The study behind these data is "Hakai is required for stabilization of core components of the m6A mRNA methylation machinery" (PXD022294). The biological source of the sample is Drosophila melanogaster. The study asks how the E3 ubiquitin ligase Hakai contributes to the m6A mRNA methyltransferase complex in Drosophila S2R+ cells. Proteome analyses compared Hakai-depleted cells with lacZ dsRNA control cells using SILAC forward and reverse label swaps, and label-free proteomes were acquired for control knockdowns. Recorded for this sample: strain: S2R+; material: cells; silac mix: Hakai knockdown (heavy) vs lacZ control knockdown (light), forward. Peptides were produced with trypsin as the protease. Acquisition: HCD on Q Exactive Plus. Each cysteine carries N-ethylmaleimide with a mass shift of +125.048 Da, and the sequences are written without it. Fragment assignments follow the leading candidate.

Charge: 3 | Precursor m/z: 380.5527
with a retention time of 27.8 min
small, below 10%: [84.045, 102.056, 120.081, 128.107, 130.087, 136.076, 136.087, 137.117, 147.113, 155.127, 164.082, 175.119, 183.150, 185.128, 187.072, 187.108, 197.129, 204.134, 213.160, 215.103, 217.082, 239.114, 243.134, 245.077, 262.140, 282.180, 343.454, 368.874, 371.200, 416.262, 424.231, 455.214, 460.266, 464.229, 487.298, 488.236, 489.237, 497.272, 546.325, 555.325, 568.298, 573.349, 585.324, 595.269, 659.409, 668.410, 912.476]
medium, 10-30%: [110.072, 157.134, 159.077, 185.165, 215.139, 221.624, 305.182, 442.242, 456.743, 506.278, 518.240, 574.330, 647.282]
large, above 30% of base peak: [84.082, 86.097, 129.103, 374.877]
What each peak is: {"y1 +K": 147.11, "y2 +G": 204.13, "y3 +T": 305.18, "y4 +H": 442.24, "y4(2+)": 221.62, "y5 +L": 555.33, "y6 +L": 668.41, "y8 +DE": 912.48, "y8(2+)": 456.74, "y9(2+) +V": 506.28, "b5": 585.32, "b9(2+)": 497.27, "y1-H2O": 129.10, "y1-NH3": 130.09, "y2-NH3": 187.11, "y4-H2O": 424.23, "b4-NH3": 455.21, "b5-NH3": 568.30, "p-NH3(3+)": 374.88, "Imm-E-H2O": 84.05, "Imm-K-NH3": 84.08, "Imm-L/I": 86.10, "Imm-E": 102.06, "Imm-H": 110.07}
ID: KVDELLHTGK
Conf.: 99%
Modified residues: none; Chemical formula: C50H86N14O16; Theoretical neutral mass: 1138.6346 Da; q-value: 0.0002; Protein: Small ribosomal subunit protein mS39 (Ptcd3, A1Z9A8); Residues: 403-412; Species: Drosophila melanogaster; Precursor neutral mass: 1138.636 Da; Order not fixed by the main ion series: D3-E4